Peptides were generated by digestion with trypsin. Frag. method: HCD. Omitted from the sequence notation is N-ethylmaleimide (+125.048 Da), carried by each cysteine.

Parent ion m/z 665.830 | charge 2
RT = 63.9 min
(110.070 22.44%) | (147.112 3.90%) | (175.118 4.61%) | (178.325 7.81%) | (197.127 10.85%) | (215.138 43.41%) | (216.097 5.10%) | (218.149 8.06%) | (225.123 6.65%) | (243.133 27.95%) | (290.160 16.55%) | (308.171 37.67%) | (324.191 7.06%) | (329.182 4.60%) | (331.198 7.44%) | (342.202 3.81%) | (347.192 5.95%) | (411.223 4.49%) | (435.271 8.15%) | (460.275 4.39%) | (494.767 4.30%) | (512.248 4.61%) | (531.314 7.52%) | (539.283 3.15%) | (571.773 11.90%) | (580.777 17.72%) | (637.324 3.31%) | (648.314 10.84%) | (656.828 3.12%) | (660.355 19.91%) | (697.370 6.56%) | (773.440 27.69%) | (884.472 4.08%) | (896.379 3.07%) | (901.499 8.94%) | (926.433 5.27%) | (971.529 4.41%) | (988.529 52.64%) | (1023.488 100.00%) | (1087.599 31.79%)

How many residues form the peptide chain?
11 residues.

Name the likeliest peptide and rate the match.
- GLHPNDFDFLR (confidence 99%)

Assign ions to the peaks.
1023.488: y8
308.171: b3
110.070: Imm-H
580.777: y9++
290.160: b3-H2O
571.773: y9-H2O++
435.271: y3
697.370: y5
926.433: y7
175.118: y1
512.248: y8++
637.324: y10++
656.828: parent-H2O++
Apparently also in the isolation window: EIVSQIEALEAK (2+, m/z 665.37): y1 147.112, y2 218.149, b2 243.133, b3 342.202, y3 347.192, y4 460.275, y5 531.314, y6 660.355, y7 773.440, y8 901.499, y9 988.529, y10 1087.599